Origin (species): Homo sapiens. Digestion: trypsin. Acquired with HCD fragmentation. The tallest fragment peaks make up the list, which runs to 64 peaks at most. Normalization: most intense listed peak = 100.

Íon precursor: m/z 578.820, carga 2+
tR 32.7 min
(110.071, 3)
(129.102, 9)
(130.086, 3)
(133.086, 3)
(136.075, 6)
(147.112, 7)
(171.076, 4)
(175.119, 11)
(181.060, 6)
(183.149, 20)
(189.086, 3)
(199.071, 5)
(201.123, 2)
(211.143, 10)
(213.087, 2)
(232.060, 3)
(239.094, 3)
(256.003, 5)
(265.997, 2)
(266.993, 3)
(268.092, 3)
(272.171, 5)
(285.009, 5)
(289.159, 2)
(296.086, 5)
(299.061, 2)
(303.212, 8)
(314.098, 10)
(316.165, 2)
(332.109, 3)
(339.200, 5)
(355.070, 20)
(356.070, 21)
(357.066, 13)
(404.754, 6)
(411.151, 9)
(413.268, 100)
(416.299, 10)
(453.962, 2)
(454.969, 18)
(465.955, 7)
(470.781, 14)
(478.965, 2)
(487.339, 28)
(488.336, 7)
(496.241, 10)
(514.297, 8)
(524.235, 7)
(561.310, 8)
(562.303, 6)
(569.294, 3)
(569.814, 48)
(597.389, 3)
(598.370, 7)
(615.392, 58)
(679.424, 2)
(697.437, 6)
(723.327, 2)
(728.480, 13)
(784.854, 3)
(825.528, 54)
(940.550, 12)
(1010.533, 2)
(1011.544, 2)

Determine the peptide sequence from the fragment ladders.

Precursor m/z 578.820, charge 2+, neutral mass 1155.625 Da.

Reading the y ions from the C-terminus, with water plus a proton (19.018) as the start:
y1 147.112: +128.094 = K
y2 303.212: +156.100 = R
y3 416.299: +113.087 = L/I
y4 487.339: +71.040 = A
y5 615.392: +128.053 = Q
y6 728.480: +113.088 = L/I
y7 825.528: +97.048 = P
y8 940.550: +115.022 = D
Remaining mass between the last y ion and MH+: 216.08 = maybe D + T, or E + S; order not shown

Reading from the N-terminal end, the b series starts at a proton (1.007):
b? 332.109: +331.102 = an open gap
b? 1010.533: +678.424 = an open gap
Beyond the last b ion, up to the whole peptide (MH+, less water): 128.09 = K

These singly charged ions give only part of the sequence: [216.08 Da]DPLQALRK. L is written for L/I.

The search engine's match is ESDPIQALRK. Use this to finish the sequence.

- ES: calculated 216.075, observed 216.08
Calculated mass 1155.625 Da; observed 1155.625 Da.

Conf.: 99%
Assigned peaks:
- y1-H2O, 129.102
- y1-NH3, 130.086
- y1, 147.112
- int. PI-CO, 183.149
- a2, 189.086
- b2-H2O, 199.071
- int. PI, 211.143
- int. DP, 213.087
- y2, 303.212
- b3-H2O, 314.098
- b3, 332.109
- int. PIQ, 339.200
- y7-NH3²⁺, 404.754
- b4-H2O, 411.151
- y7²⁺, 413.268
- y3, 416.299
- y8²⁺, 470.781
- y4, 487.339
- y9²⁺, 514.297
- b5-H2O, 524.235
- parent-H2O²⁺, 569.814
- y5-NH3, 598.370
- y5, 615.392
- int. PIQALR, 679.424
- b7-H2O, 723.327
- y6, 728.480
- y7, 825.528
- y8, 940.550
- b9, 1010.533
- b9 isotope, 1011.544